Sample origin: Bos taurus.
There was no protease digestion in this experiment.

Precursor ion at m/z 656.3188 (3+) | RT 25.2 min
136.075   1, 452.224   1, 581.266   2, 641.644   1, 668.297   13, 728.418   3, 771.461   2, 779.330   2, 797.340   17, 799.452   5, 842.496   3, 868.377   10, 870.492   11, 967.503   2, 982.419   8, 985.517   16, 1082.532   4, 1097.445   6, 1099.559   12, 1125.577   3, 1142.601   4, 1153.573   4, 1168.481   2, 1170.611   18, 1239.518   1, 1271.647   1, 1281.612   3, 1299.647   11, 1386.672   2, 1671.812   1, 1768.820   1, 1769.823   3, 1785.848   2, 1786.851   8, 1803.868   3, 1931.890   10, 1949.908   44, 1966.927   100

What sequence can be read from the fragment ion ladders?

The precursor at m/z 656.3188 with charge 3+ has a neutral mass of 1965.935 Da.

y series read C-terminus first; origin at water plus a proton (19.018):
y? 452.224: +433.206 = a gap, left open
y? 581.266: +129.042 = E
y? 668.297: +87.031 = S
y? 797.340: +129.043 = E
y? 868.377: +71.037 = A
y? 982.419: +114.042 = N
y? 1097.445: +115.026 = D
y? 1168.481: +71.036 = A
y? 1239.518: +71.037 = A
MH+ minus the last y ion: 727.42 = a gap, left open

b ladder (N-terminus first), start = proton (1.007):
b? 728.418: +727.411 = a gap, left open
b? 799.452: +71.034 = A
b? 870.492: +71.040 = A
b? 985.517: +115.025 = D
b? 1099.559: +114.042 = N
b? 1299.647: +200.088 = tentatively A + E, order unknown
b? 1386.672: +87.025 = S
b? 1671.812: +285.140 = tentatively E + R, or V + W, order unknown
b? 1785.848: +114.036 = N
The gap from the last b ion to the whole peptide (MH+, less water) is 163.08, which corresponds to Y

From b 1671.812, y 452.224 and the neutral mass: 156.09 = R

Result: {727.411}AADNAESERNY, incomplete where a mass is shown.

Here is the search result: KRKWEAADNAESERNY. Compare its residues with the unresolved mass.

- KRKWE: calculated 727.413, observed 727.411
Total: 1965.929 Da calculated, 1965.935 Da from the precursor.

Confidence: 0.99
Annotation: 136.075 = Y immonium, 452.224 = y3, 581.266 = y4, 668.297 = y5, 728.418 = b5, 771.461 = a6, 779.330 = y6-H2O, 797.340 = y6, 799.452 = b6, 842.496 = a7, 868.377 = y7, 870.492 = b7, 967.503 = b8-H2O, 982.419 = y8, 985.517 = b8, 1082.532 = b9-NH3, 1097.445 = y9, 1099.559 = b9, 1153.573 = b10-NH3, 1168.481 = y10, 1239.518 = y11, 1271.647 = a11, 1299.647 = b11, 1386.672 = b12, 1671.812 = b14, 1768.820 = b15-NH3, 1785.848 = b15, 1966.927 = precursor